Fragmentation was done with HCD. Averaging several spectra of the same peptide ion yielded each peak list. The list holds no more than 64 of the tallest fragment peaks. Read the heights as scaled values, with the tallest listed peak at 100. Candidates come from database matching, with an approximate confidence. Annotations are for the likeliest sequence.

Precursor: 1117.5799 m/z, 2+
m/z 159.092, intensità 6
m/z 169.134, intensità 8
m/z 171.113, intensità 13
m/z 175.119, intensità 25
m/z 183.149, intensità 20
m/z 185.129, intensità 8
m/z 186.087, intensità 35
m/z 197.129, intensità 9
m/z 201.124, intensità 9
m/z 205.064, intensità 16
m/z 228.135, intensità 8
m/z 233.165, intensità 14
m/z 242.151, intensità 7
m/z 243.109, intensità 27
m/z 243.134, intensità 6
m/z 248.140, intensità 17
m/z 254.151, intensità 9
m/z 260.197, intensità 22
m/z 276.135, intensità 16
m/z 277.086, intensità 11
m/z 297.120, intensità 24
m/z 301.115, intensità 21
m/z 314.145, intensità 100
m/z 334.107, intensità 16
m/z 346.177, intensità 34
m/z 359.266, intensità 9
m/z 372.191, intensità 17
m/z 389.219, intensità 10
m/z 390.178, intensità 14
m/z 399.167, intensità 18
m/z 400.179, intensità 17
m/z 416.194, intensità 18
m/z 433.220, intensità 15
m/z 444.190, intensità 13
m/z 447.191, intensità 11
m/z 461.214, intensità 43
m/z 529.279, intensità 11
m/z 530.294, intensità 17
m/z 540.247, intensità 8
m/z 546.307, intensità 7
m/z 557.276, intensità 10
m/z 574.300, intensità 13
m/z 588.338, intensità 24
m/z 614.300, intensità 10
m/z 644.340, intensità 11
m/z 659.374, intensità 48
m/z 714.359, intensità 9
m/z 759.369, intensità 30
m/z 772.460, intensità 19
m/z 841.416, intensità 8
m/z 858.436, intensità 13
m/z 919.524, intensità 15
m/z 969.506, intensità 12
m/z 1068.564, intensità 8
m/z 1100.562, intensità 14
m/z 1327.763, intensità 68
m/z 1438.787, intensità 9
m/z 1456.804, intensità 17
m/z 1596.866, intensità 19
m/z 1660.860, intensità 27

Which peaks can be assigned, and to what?
314.145: b3; 1327.763: y12; 659.374: y6; 461.214: b4; 186.087: b2; 346.177: internal PTF; 243.109: internal NQ; 1660.860: y15; 588.338: y5; 297.120: b3-17; 260.197: y2; 301.115: internal AND; 772.460: y7; 1596.866: y15-64; 400.179: internal ANDV; 248.140: internal QF-28; 1456.804: y13; 530.294: internal PTFIA; 276.135: internal QF; 334.107: internal GM(ox)E; 205.064: internal GM(ox); 919.524: y8; 433.220: a4; 390.178: internal NQF; 171.113: internal LG; 444.190: b4-17; 574.300: b5; 644.340: internal PTFIAN; 277.086: internal M(ox)E; 447.191: internal LGM(ox)E; 389.219: internal QFL; 557.276: b5-17; 614.300: b6-17; 359.266: y3; 714.359: b7-64; 1438.787: y13-18; 185.129: internal IA; 546.307: a5

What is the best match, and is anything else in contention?
ANQFLGM(ox)EPLPTFIANDVIK
Assignment confidence: very strong, 99%

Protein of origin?
NADPH:quinone oxidoreductase MdaB (mdaB, P0AEY5), residues 154 to 173.

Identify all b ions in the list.
b2, b3, b4 and b5.